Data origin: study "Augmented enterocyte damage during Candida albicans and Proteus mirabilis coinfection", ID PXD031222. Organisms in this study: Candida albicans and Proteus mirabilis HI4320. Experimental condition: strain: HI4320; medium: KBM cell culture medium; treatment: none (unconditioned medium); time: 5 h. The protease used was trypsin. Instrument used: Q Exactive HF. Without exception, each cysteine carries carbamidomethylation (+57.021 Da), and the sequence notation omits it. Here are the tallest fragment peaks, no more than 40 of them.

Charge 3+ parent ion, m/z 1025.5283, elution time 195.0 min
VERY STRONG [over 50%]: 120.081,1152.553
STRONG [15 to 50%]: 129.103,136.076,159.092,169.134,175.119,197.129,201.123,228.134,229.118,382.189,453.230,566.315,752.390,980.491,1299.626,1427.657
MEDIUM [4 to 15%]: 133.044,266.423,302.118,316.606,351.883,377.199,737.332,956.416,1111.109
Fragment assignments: 175.12 [y1] | 377.20 [y3] | 956.42 [y8] | 1152.55 [y10] | 1299.63 [y11] | 1427.66 [y13] | 382.19 [b3] | 453.23 [b4] | 566.32 [b5] | 752.39 [b6] | 980.49 [b8] | 169.13 [PV-CO internal] | 197.13 [PV internal] | 201.12 [LD-CO internal] | 228.13 [LN internal] | 229.12 [LD internal] | 120.08 [immonium F] | 159.09 [immonium W]
Best hit: MIHALWLDILNVDLGAFPVMTFAEAMR (confidence 90%)
PTMs: none; Formula: C142H220N34O36S3; Calculated mass: 3073.5592 Da; Precursor mass error: +1.3 ppm; Matched intensity: 80%; Backbone bonds with an ion: 11 of 26; Precursor neutral mass: 3073.563 Da